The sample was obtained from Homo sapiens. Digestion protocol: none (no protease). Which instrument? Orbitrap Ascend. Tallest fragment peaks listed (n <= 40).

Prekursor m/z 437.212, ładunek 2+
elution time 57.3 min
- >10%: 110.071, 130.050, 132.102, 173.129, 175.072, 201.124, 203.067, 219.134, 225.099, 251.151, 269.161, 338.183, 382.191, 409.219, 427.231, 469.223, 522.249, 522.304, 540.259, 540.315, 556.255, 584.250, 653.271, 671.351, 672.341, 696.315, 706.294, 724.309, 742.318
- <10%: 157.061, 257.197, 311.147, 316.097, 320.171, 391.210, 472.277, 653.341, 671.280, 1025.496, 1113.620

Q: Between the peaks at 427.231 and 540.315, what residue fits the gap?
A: Gap 113.084: leucine or isoleucine (L/I), residue mass 113.084.

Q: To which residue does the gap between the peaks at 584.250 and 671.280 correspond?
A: That is a gap of 87.030, so it matches serine (S) (residue mass 87.032).

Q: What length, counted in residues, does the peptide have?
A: 8 residues.

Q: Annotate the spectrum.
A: 110.07 immonium H | 132.10 y1 | 175.07 a2 | 203.07 b2 | 225.10 internal HS | 251.15 internal LH | 316.10 b3-H2O | 320.17 internal LHS-H2O | 338.18 internal LHS | 382.19 internal MLH | 409.22 y4-H2O | 427.23 y4 | 469.22 internal SMLH | 522.30 y5-H2O | 540.32 y5 | 556.26 a5 | 584.25 b5 | 653.27 b6-H2O | 653.34 y6-H2O | 671.28 b6 | 671.35 y6 | 724.31 b7-H2O | 742.32 b7

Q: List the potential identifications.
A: DSMLHSAI
Probability: 99%

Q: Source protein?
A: Histone acetyltransferase p300 (EP300, Q09472), residues 530 to 537.